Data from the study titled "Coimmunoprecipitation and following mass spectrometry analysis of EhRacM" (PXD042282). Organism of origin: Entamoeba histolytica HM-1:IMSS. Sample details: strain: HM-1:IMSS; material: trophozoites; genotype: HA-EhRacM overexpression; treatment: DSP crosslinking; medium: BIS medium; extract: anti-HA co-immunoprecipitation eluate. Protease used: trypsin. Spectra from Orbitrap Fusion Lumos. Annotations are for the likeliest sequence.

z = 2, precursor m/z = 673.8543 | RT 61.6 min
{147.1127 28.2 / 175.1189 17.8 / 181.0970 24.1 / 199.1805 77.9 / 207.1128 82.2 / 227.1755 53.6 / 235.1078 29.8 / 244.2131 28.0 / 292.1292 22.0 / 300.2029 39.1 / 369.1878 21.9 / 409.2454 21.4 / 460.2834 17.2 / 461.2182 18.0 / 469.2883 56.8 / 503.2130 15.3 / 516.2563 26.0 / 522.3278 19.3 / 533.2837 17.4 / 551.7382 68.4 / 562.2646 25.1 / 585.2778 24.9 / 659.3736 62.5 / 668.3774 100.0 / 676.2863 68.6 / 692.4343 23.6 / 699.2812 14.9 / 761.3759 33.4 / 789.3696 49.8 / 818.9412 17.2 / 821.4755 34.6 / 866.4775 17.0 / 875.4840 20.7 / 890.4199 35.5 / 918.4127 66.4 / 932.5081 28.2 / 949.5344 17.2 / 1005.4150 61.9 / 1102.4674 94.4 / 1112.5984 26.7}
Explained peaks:
- y1 +K, 147.1127
- y3 +YV, 409.2454
- y4 +L, 522.3278
- y6 +GI, 692.4343
- y7 +E, 821.4755
- y8 +Q, 949.5344
- y9 +Y, 1112.5984
- b2 +AY, 235.1078
- y8-NH3, 932.5081
- a2, 207.1128
Suggested sequence: AYYQEGILYVK
Confidence in the match: 99%
Monoisotopic mass: 1345.6918 Da; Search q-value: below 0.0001; From protein: Heat shock protein, Hsp20 family, putative (EHI_193390, C4M4U3); Residues: 139-149; Organism: Entamoeba histolytica; Measured neutral mass: 1345.694 Da